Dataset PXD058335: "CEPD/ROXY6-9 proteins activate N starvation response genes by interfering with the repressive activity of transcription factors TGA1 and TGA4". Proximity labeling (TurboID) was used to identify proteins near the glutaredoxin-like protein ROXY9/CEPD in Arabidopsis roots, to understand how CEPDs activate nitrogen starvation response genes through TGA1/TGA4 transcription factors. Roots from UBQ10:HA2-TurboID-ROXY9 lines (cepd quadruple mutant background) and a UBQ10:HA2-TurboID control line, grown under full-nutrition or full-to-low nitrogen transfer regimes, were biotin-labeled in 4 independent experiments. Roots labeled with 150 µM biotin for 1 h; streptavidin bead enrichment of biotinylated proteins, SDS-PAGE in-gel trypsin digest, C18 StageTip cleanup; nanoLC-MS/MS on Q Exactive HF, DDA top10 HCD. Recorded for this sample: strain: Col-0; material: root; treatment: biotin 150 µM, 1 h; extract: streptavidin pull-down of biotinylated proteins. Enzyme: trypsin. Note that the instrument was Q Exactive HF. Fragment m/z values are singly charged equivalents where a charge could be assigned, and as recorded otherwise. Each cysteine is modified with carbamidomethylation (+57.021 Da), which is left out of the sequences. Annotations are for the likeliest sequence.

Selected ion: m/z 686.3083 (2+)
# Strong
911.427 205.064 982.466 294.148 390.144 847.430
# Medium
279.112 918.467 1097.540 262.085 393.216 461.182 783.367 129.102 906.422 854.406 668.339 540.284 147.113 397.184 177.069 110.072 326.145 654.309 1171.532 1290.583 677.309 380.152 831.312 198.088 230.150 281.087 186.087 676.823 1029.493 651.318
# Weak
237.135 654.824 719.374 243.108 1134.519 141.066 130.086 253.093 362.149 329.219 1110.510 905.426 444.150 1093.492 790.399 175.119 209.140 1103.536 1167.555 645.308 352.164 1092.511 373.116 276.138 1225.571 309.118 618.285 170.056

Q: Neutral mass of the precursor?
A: Neutral mass: 1370.602 Da; formula: (m/z − 1.00728) × 2.

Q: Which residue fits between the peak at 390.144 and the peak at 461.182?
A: Measured gap 71.038 versus residue mass 71.037: a match to alanine (A).

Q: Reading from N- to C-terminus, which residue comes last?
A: The residue is lysine (K).

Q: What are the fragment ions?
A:
129.102: y1-H2O
130.086: y1-NH3
141.066: b2-CH4SO
147.113: y1
177.069: a2
186.087: int GQ
198.088: b3-CH4SO
205.064: b2
230.150: y2-CH4SO
243.108: int GGQ
262.085: b3
276.138: y2-H2O
294.148: y2
326.145: b4-CH4SO
329.219: y3-CH4SO
362.149: a4
373.116: b4-NH3
390.144: b4
393.216: y3
397.184: b5-CH4SO
444.150: b5-NH3
461.182: b5
540.284: y4
651.318: y5-NH3
654.309: parent-CH4SO++
668.339: y5
719.374: y6-CH4SO
783.367: y6
847.430: y8-CH4SO
854.406: y7
911.427: y8
918.467: y9-CH4SO
982.466: y9
1092.511: y10-H2O
1093.492: y10-NH3
1167.555: y11

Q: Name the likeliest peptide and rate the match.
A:
  M(ox)GGQAGADQFVM(ox)K - 99%

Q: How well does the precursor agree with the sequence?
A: Theory gives m/z 686.3052; the error is then +4.5 ppm.